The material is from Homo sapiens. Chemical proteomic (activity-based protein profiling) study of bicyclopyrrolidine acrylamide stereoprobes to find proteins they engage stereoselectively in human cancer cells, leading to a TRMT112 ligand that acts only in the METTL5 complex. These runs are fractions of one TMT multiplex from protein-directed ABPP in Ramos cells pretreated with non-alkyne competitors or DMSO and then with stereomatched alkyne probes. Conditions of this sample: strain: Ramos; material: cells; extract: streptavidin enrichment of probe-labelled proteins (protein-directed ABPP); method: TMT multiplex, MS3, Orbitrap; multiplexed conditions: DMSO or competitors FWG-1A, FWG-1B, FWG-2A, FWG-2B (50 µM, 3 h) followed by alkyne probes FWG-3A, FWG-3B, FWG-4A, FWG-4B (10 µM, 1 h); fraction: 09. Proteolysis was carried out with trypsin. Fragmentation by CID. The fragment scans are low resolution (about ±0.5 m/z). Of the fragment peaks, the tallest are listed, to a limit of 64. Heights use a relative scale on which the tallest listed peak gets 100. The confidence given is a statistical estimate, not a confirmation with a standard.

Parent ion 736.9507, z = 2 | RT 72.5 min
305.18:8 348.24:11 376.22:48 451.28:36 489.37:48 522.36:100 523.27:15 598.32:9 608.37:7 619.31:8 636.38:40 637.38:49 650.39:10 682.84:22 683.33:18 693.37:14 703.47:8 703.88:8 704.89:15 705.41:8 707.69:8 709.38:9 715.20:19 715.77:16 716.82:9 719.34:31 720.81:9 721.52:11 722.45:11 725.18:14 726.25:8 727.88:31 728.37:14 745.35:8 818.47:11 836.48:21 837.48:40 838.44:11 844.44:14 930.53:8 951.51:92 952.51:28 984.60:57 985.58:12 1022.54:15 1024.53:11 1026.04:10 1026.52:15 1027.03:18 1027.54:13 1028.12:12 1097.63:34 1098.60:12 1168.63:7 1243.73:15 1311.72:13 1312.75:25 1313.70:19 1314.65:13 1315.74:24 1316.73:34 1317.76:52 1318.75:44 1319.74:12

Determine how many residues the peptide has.
Peptide length = 8 residues.

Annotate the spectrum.
522.36 y2
951.51 b6
984.60 y6
637.38 y3
489.37 b2
376.22 b1
636.38 b3
837.48 y5
451.28 y1
1097.63 y7
727.88 precursor-H2O^2
952.51 b6+i
836.48 b5
1022.54 b7
523.27 y2+i
985.58 y6+i
1098.60 y7+i
818.47 b5-H2O
838.44 y5+i
348.24 a1
619.31 y3-H2O
608.37 a3

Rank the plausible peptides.
[+304.2071]-AIFTVDAK[+304.2071]
Posterior probability: 99%

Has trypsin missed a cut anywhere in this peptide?
No missed cleavages.

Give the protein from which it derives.
PAS domain-containing serine/threonine-protein kinase (PASK, Q96RG2), residues 133 to 140.

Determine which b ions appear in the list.
b1, b2, b3, b5, b6 and b7.

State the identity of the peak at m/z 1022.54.
Assignment for m/z 1022.54: b7, i.e. the first 7 residues (AIFTVDA), charge 1+.